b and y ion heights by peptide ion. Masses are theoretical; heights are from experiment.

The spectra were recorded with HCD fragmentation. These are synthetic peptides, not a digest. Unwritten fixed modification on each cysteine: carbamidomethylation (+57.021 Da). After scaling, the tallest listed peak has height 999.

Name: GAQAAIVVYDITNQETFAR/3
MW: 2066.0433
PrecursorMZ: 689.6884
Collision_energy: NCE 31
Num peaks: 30
129.07 547 b2
175.12 778 y1
246.16 322 y2
257.12 829 b3
312.16 36 y5++
328.16 417 b4
376.19 31 y6++
393.22 267 y3
399.20 879 b5
433.21 45 y7++
483.74 21 y8++
494.27 698 y4
512.28 495 b6
540.28 30 y9++
611.35 392 b7
623.31 677 y5
679.32 6 y11++
710.42 254 b8
728.86 5 y12++
751.37 382 y6
778.39 44 y13++
865.42 915 y7
873.48 40 b9
966.46 999 y8
988.51 86 b10
1079.55 118 y9
1194.57 510 y10
1202.64 28 b12
1357.64 297 y11
1456.71 100 y12

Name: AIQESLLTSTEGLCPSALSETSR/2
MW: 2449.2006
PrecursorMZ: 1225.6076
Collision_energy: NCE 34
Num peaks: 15
175.12 622 y1
313.19 275 b3
363.20 179 y3
442.23 271 b4
529.26 174 b5
579.27 413 y5
692.36 178 y6
848.40 185 y16++
947.48 999 y9
1107.51 459 y10
1277.62 635 y12
1406.66 348 y13
1507.71 243 y14
1594.74 421 y15
1695.79 204 y16

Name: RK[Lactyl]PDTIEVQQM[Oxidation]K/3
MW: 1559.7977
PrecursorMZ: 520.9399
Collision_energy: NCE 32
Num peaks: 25
147.11 91 y1
179.12 26 b2++
227.64 11 b3++
275.64 30 y4++
285.16 43 b4++
294.15 166 y2
325.17 60 y5++
335.68 228 b5++
357.22 183 b2
392.22 41 b6++
422.21 127 y3
446.23 6 y7++
454.28 5 b3
456.74 31 b7++
506.28 10 b8++
550.27 183 y4
569.30 433 b4
570.31 103 b9++
649.33 334 y5
670.35 999 b5
778.38 456 y6
783.44 262 b6
891.46 49 y7
912.48 299 b7
1011.55 20 b8

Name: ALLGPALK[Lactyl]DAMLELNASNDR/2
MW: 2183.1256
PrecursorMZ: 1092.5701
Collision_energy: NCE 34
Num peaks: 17
175.12 999 y1
185.13 390 b2
290.15 81 y2
355.23 85 b4
452.29 119 b5
491.22 209 y4
523.32 208 b6
562.26 196 y5
676.30 278 y6
789.38 477 y7
918.43 404 y8
1031.51 426 y9
1162.55 333 y10
1233.59 657 y11
1348.62 655 y12
1548.73 366 y13
1661.82 136 y14

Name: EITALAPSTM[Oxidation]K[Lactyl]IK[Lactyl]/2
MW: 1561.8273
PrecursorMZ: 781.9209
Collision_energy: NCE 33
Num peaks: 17
243.13 196 b2
344.18 105 b3
415.22 258 b4
482.75 145 y7++
518.27 19 y8++
528.30 70 b5
532.33 99 y3
599.34 39 b6
679.37 29 y4
717.40 235 y12++
780.42 44 y5
867.45 58 y6
964.50 999 y7
1035.54 465 y8
1148.62 146 y9
1219.66 65 y10
1320.71 85 y11

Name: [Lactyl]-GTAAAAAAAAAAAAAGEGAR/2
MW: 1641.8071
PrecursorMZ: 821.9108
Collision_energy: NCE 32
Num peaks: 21
130.05 222 b1
175.12 999 y1
246.16 211 y2
302.13 474 b3
303.18 264 y3
373.17 732 b4
444.21 508 b5
515.25 597 b6
564.79 112 y14++
586.28 288 b7
631.32 273 y7
702.35 43 y8
728.36 262 b9
773.39 848 y9
799.39 246 b10
844.43 385 y10
870.43 86 b11
915.46 376 y11
941.47 229 b12
1199.61 183 y15
1211.60 122 b16